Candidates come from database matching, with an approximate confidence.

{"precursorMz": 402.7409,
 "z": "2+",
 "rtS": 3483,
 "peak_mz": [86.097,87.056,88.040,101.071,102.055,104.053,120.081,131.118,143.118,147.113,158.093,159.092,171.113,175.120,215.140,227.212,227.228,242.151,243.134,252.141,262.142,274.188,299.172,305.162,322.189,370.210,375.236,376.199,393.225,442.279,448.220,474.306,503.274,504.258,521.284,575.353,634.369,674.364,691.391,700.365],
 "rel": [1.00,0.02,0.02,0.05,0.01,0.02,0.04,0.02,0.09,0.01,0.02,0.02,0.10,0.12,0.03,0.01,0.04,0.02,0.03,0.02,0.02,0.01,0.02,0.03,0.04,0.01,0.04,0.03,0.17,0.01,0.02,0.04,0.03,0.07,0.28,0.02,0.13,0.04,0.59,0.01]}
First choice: LGLQAFR - high
Formula: C37H61N11O9
Error: +2.3 ppm
Protein match: Zona pellucida glycoprotein 3f, tandem duplicate 1 precursor (zp3f.1, A0AB40ED81)
Observed mass: 803.467 Da
Residues the ladder does not order: none
Matched peaks:
  86.097 imm(L/I)
  101.071 imm(Q)
  120.081 imm(F)
  143.118 a2
  158.093 y1-NH3
  171.113 b2
  175.120 y1
  242.151 int. LQ
  299.172 int. GLQ
  305.162 y2-NH3
  322.189 y2
  370.210 int. GLQA
  376.199 y3-NH3
  393.225 y3
  503.274 y4-H2O
  504.258 y4-NH3
  521.284 y4
  634.369 y5
  674.364 y6-NH3
  691.391 y6

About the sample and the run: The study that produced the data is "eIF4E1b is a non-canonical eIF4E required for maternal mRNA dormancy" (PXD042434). Sample organism: Danio rerio. The proteins underwent trypsin digestion. Fragmentation was carried out by HCD.